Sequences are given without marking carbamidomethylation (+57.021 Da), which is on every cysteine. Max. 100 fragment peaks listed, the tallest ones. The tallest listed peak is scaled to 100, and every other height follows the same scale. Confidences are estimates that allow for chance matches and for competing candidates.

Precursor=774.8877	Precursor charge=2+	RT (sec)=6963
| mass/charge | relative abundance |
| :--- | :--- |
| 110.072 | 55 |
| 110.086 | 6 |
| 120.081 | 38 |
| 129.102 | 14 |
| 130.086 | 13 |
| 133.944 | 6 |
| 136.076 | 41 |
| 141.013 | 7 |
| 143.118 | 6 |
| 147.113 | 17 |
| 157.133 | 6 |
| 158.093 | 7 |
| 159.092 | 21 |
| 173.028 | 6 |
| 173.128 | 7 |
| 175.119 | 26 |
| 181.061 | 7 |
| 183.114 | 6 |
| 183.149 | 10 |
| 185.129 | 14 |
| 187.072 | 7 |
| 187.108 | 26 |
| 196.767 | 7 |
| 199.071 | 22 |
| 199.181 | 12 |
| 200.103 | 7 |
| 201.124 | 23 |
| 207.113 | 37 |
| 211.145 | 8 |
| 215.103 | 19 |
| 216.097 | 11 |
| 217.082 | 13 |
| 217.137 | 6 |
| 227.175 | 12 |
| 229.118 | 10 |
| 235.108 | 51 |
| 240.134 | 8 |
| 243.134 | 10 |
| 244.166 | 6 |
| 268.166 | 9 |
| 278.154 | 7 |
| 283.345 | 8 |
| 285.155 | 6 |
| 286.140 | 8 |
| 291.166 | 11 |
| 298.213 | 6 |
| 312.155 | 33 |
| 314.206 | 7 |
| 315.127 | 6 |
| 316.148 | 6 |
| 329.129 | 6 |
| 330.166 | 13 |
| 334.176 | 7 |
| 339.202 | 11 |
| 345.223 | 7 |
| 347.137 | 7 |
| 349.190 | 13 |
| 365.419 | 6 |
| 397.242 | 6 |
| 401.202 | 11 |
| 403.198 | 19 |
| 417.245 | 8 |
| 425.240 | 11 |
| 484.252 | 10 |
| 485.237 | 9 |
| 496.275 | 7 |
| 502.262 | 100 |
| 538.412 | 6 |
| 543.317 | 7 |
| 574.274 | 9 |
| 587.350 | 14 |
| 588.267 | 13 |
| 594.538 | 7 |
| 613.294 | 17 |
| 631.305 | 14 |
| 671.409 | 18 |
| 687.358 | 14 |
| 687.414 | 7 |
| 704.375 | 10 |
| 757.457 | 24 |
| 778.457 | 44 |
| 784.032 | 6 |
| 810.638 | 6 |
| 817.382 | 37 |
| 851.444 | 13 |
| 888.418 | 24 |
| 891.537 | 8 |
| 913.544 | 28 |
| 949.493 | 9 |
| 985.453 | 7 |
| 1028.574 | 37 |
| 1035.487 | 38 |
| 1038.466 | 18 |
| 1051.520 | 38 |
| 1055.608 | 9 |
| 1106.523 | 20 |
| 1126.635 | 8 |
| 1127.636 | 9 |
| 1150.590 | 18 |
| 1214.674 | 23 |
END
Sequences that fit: {"ESIIAFAWEPNGSK": 0.99}
PTMs: none
Elemental formula: C71H105N17O22
Calculated mass: 1547.7620 Da
Matched intensity: 33%
Bonds covered: 10 of 13
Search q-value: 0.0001
Protein match: Eukaryotic translation initiation factor 3 subunit B (EIF3B, A0A8C4FBR0)
Protein's organism: Dicentrarchus labrax
Precursor neutral mass: 1547.761 Da
Fragment ions: y1 (147.113) | y3 (291.166) | y5 (502.262) | y6 (631.305) | y7 (817.382) | y8 (888.418) | y9 (1035.487) | y10 (1106.523) | b2 (217.082) | b3 (330.166) | y1-H2O (129.102) | y1-NH3 (130.086) | y5-H2O (484.252) | y5-NH3 (485.237) | y6-H2O (613.294) | b2-H2O (199.071) | b3-H2O (312.155) | b4-H2O (425.240) | b5-H2O (496.275) | int IIA (298.213) | int SII (314.206) | imm. F (120.081) | imm. W (159.092)
Likely co-fragmented peptide: LDNCHSTPLHVAEFMLDVAR, 3+, precursor 775.71. Ions: y1 (175.119) | b2 (229.118) | y3 (345.223) | y6 (704.375) | y7 (851.444) | b9 (1038.466) | y9 (1051.520) | y10 (1150.590)

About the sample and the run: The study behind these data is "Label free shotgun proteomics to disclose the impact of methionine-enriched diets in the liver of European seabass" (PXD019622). The biological source of the sample is Dicentrarchus labrax. Experimental condition: material: liver; time: 85 days of feeding. Digestion: trypsin. Run on Q Exactive.